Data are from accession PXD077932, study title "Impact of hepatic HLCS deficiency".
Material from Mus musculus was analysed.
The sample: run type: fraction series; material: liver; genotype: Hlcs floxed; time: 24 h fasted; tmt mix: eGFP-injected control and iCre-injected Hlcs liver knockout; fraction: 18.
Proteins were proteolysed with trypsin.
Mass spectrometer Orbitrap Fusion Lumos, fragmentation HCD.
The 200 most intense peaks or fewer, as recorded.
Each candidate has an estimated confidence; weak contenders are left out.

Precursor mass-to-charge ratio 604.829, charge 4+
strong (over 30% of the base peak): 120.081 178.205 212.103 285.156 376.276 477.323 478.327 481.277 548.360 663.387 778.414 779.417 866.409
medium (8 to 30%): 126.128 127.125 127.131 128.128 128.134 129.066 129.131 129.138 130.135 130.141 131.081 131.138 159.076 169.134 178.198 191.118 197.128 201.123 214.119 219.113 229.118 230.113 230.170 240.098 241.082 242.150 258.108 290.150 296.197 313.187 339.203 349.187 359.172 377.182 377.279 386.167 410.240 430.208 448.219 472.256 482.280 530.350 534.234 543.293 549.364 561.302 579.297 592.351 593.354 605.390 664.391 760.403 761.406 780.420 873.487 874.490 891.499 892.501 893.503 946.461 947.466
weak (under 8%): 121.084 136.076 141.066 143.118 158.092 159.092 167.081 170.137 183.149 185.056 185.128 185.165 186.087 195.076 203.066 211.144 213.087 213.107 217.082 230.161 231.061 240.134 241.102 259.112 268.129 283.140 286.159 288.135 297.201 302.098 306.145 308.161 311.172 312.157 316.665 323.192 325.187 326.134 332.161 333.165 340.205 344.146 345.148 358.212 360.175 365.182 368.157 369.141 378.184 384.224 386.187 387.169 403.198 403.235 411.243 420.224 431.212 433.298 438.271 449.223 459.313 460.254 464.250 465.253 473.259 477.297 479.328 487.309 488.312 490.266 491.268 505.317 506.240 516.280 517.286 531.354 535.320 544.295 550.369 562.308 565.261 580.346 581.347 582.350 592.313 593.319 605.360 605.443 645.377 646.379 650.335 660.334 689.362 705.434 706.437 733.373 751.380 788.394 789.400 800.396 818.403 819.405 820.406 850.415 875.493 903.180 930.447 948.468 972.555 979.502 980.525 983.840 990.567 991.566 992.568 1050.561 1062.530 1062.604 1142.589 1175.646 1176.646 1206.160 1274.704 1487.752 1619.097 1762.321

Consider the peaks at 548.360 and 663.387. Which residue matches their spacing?
Gap 115.027: aspartate (D), residue mass 115.027.

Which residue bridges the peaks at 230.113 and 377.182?
The two peaks differ by 147.069; this matches phenylalanine (F), residue mass 147.068.

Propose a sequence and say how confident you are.
ASAFALQEQPVVNAVIDDATK[+229.1629] [0.99]

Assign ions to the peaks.
376.276 y1, 477.323 y2, 548.360 y3, 663.387 y4, 778.414 y5, 891.499 y6, 990.567 y7, 1175.646 y9, 1274.704 y10, 159.076 b2, 230.113 b3, 377.182 b4, 448.219 b5, 561.302 b6, 689.362 b7, 818.403 b8, 946.461 b9, 1142.589 b11, 459.313 y2-H2O, 230.161 y2-H2O(2+), 530.350 y3-H2O, 645.377 y4-H2O, 323.192 y4-H2O(2+), 760.403 y5-H2O, 873.487 y6-H2O, 972.555 y7-H2O, 141.066 b2-H2O, 212.103 b3-H2O, 359.172 b4-H2O, 430.208 b5-H2O, 543.293 b6-H2O, 800.396 b8-H2O, 349.187 a4, 420.224 a5, 158.092 NA-CO internal, 169.134 PV-CO internal, 185.128 AL internal, 186.087 NA internal, 191.118 AF-CO internal, 197.128 PV internal, 201.123 ID-CO internal, 203.066 DD-CO internal, 214.119 VN internal, 219.113 AF internal, 229.118 ID internal, 231.061 DD internal, 240.098 QE-H2O internal, 242.150 LQ internal, 258.108 QE internal, 285.156 VNA internal, 288.135 SAF-H2O internal, 290.150 AFA internal, 296.197 PVV internal, 302.098 DDA internal, 306.145 SAF internal, 313.187 ALQ internal, 325.187 QPV internal, 344.146 IDD internal, 368.157 QEQ-H2O internal, 384.224 VVNA internal, 386.167 QEQ internal, 403.235 AFAL internal, 410.240 PVVN internal, 460.254 FALQ internal, 481.277 PVVNA internal, 580.346 PVVNAV internal, 120.081 Imm-F, 230.170 cleaved tag, 126.128 reporter ion, 127.125 reporter ion, 127.131 reporter ion, 128.128 reporter ion, 128.134 reporter ion, 129.131 reporter ion, 129.138 reporter ion, 130.135 reporter ion, 130.141 reporter ion, 131.138 reporter ion, 121.084 Imm-F 13C, 170.137 PV-CO internal 13C, 213.107 b3-H2O 13C, 241.102 QE-H2O internal 13C, 259.112 QE internal 13C, 286.159 VNA internal 13C, 297.201 PVV internal 13C, 345.148 IDD internal 13C, 360.175 b4-H2O 13C, 377.279 y1 13C, 378.184 b4 13C, 387.169 QEQ internal 13C, 411.243 PVVN internal 13C, 431.212 b5-H2O 13C, 449.223 b5 13C, 478.327 y2 13C, 479.328 y2 13C2, 482.280 PVVNA internal 13C, 531.354 y3-H2O 13C, 544.295 b6-H2O 13C, 549.364 y3 13C, 550.369 y3 13C2, 562.308 b6 13C, 581.347 PVVNAV internal 13C, 582.350 PVVNAV internal 13C2, 646.379 y4-H2O 13C, 664.391 y4 13C, 761.406 y5-H2O 13C, 779.417 y5 13C, 780.420 y5 13C2, 819.405 b8 13C, 820.406 b8 13C2, 874.490 y6-H2O 13C, 875.493 y6-H2O 13C2, 892.501 y6 13C, 893.503 y6 13C2, 947.466 b9 13C, 948.468 b9 13C2, 1176.646 y9 13C

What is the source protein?
Dihydrolipoyllysine-residue succinyltransferase component of 2-oxoglutarate dehydrogenase complex, mitochondrial (Dlst, Q9D2G2), residues 288 to 308.

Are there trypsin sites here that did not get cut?
The peptide contains none.

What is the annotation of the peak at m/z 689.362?
For m/z 689.362, the assignment is b7: the first 7 residues (ASAFALQ), charge 1+.

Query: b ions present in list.
b2, b3, b4, b5, b6, b7, b8, b9 and b11.